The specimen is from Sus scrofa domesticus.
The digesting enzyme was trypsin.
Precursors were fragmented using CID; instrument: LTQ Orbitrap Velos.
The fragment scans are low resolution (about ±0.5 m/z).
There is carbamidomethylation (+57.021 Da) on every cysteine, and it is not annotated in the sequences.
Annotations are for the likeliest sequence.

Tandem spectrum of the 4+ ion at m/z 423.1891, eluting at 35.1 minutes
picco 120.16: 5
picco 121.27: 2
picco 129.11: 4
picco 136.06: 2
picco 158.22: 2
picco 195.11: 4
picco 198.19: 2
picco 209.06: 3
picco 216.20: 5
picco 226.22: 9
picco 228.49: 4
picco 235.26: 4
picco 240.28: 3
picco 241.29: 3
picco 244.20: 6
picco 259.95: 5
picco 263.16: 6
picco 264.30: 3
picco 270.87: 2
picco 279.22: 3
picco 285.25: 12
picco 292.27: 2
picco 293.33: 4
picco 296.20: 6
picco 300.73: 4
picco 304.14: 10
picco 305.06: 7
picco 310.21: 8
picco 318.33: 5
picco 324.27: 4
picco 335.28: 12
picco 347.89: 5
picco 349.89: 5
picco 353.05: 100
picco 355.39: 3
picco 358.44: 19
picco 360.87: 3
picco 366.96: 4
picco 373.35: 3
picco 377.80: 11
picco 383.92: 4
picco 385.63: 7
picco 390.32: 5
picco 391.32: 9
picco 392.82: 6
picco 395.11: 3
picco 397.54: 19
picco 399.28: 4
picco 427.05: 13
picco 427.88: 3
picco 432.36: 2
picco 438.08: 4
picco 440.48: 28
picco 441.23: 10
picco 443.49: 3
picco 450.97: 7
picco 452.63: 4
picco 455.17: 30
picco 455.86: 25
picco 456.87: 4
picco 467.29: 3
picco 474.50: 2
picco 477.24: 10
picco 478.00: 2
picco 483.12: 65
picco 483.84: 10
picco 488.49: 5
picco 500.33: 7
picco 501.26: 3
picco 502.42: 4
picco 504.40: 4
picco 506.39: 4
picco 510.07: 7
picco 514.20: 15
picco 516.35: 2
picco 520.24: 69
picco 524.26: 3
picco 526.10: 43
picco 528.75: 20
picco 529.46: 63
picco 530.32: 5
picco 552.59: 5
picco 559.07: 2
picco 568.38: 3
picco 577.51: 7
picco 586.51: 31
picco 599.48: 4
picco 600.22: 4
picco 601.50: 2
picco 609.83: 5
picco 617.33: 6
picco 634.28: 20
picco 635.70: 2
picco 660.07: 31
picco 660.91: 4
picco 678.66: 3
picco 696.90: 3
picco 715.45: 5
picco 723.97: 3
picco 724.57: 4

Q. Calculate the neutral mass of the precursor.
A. 1688.727 Da, where the mass equals 4 times (m/z − 1.00728).

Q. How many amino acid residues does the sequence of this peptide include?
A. It has 13 residues.

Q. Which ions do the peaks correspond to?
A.
mz,ion
335.28,y2 +CR
358.44,y5++ +WGH
427.05,y6++ +H
455.17,y7++ +G
304.14,y7+++
528.75,y8++ +F
353.05,y8+++
586.51,y9++ +D
660.07,y10++ +F
440.48,y10+++
483.12,y11+++ +K
526.10,y12+++ +E
244.20,b2 +NE
634.28,b5 +KFD
226.22,b2-H2O
391.32,b6++ or y9+++
120.16,F immonium

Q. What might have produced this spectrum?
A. NEKFDFGHWGHCR, 99%

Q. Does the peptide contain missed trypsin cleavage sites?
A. No cut occurred after K3, so the count is 1.

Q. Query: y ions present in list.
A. y2, y5, y6, y7, y8, y9, y10, y11 and y12.

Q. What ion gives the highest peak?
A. m/z 353.05 corresponds to y8+++, i.e. the last 8 residues (FGHWGHCR), charge 3+.